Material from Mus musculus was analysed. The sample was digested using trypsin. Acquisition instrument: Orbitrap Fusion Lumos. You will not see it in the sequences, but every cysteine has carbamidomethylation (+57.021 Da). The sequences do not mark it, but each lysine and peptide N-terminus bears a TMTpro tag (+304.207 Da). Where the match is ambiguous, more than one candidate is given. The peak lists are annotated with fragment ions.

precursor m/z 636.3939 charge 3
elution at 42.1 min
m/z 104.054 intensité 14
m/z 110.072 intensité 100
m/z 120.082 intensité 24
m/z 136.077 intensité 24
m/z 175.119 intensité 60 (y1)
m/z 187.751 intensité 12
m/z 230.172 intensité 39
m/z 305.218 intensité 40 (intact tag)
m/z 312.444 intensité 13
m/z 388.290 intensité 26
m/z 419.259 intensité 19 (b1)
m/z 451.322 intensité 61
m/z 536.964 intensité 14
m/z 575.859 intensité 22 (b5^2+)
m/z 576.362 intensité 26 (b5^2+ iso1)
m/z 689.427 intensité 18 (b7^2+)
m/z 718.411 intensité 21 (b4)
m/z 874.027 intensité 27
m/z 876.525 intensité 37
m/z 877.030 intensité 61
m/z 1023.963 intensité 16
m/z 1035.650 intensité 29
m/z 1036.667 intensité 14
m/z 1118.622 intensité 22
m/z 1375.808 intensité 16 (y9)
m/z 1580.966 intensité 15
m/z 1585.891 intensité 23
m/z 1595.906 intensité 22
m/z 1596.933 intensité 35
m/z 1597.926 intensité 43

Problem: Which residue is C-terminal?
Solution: R (arginine).

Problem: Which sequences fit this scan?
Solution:
#1 NIADKINLIER (prob. 99%)

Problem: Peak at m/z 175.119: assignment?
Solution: The ion y1 gives the peak at m/z 175.119; it corresponds to the last residue (R), charge 1+.

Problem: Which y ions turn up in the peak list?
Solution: y1 and y9.

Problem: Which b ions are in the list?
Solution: b1, b4, b5 and b7.

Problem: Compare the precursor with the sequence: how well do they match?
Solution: Against the calculated m/z of 636.3905, the error is +5.3 ppm.